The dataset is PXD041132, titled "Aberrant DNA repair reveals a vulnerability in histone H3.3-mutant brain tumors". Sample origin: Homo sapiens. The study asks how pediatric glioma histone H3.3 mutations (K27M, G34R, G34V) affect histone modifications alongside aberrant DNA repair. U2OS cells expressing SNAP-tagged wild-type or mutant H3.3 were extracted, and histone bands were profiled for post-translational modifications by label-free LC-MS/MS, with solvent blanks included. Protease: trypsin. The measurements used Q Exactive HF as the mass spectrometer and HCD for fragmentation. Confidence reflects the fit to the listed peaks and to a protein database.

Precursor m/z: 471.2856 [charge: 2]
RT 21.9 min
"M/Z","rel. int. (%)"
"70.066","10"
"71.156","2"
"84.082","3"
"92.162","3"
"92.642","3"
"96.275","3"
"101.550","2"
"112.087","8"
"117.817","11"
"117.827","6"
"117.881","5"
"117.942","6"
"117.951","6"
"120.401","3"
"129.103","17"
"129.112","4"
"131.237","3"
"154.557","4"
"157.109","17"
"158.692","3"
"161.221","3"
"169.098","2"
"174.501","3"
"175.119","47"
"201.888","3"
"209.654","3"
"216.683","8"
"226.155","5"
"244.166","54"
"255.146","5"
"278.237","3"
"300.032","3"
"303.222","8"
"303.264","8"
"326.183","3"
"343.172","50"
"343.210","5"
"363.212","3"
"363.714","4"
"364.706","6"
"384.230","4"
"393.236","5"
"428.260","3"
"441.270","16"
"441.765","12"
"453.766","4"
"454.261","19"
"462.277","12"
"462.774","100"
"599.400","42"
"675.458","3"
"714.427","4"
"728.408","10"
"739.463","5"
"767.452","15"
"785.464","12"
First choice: RADKKPAR
Match confidence: 0.98
Mods: none
Mass error: -0.0 ppm
Cleavages seen: 5 of 7
Protein match: Histone H1.10 (H1-10, Q92522)
Neutral mass: 940.557 Da
Order not fixed by the main ion series: P6-A7
Ions assigned: 175.119 = y(1) | 343.210 = y(3) | 599.400 = y(5) | 714.427 = y(6) | 785.464 = y(7) | 393.236 = y(7)^2 | 343.172 = b(3) | 767.452 = b(7) | 384.230 = b(7)^2 | 157.109 = y(1)-H2O | 326.183 = y(3)-NH3 | 129.112 = a(1) | 739.463 = a(7) | 462.277 = p-H2O^2 | 462.774 = p-NH3^2 | 169.098 = internal PA | 226.155 = internal KP | 70.066 = imm(P) | 84.082 = imm(K-NH3) | 112.087 = imm(R-NH3)